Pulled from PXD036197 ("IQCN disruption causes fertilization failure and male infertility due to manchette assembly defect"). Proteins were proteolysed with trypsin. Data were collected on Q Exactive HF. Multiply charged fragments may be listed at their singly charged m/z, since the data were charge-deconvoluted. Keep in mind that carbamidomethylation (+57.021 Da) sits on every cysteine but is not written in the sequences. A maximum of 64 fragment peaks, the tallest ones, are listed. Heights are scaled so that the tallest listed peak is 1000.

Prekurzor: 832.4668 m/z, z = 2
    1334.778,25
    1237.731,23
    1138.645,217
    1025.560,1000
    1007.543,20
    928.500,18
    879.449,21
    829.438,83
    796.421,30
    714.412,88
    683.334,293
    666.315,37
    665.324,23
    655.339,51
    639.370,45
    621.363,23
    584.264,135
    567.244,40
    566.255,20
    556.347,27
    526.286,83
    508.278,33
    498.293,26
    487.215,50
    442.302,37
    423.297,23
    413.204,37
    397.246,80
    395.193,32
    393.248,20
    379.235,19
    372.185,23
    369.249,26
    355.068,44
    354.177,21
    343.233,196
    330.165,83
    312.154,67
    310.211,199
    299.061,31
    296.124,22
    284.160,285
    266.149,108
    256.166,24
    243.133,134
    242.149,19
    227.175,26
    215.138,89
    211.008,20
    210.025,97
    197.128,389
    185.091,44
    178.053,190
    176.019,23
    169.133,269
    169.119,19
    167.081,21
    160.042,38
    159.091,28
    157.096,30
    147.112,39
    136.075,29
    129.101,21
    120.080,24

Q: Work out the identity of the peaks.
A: 129.101 y_1-H2O | 147.112 y_1 | 157.096 internal SP-CO | 167.081 internal SP-H2O | 169.133 internal PV-CO | 185.091 internal SP | 197.128 internal PV | 215.138 a_2 | 243.133 b_2 | 266.149 internal SPV-H2O | 284.160 internal SPV | 310.211 internal PVL | 312.154 b_3-H2O | 330.165 b_3 | 343.233 y_3 | 372.185 internal SANV | 397.246 internal SPVL | 413.204 internal Q[+0.9840]SPV | 442.302 y_4 | 498.293 a_5 | 508.278 b_5-H2O | 526.286 b_5 | 556.347 y_5 | 584.264 internal PVDSAN | 621.363 b_6-H2O | 639.370 b_6 | 714.412 y_7 | 829.438 y_8 | 928.500 y_9 | 1007.543 y_10-H2O | 1025.560 y_10 | 1138.645 y_11

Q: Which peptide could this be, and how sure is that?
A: LQ[+0.9840]SPVLPVDSANVPVK [0.98]

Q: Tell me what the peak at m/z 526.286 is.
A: It is b_5 at m/z 526.286: the first 5 residues (LQSPV), charge 1+.

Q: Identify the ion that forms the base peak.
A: m/z 1025.560 is assigned as y_10, that is, the last 10 residues (PVDSANVPVK), charge 1+.

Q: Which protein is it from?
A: Acrosomal protein KIAA1210 (Kiaa1210, E9Q0C6), residues 1374 to 1389.